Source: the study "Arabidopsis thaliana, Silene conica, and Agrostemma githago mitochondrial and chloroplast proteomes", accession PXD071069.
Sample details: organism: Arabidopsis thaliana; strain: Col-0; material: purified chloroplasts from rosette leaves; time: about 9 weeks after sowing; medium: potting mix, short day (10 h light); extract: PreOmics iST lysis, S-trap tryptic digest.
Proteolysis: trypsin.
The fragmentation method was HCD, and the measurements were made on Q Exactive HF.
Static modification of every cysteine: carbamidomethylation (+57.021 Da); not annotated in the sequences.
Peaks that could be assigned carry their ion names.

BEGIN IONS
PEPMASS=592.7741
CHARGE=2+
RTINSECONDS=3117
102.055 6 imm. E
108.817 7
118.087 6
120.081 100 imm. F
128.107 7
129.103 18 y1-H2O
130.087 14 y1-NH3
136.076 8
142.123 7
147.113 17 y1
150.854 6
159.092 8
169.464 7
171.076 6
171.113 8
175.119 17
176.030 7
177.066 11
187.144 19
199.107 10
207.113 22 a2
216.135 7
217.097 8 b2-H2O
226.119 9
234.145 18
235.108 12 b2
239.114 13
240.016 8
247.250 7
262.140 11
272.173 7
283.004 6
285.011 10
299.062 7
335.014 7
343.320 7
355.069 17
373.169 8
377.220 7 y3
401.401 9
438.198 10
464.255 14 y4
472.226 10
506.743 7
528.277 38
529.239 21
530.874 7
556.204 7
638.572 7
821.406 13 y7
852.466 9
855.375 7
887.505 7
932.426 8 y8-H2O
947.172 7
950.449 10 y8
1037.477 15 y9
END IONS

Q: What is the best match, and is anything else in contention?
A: FSEEEVSMVK
P(correct): 90%
Runners-up: none

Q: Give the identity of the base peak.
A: You are looking at imm. F at m/z 120.081, which corresponds to the immonium ion of phenylalanine.

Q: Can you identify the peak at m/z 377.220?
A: m/z 377.220, ion y3, the last 3 residues (MVK), charge 1+.

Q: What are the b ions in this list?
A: b2.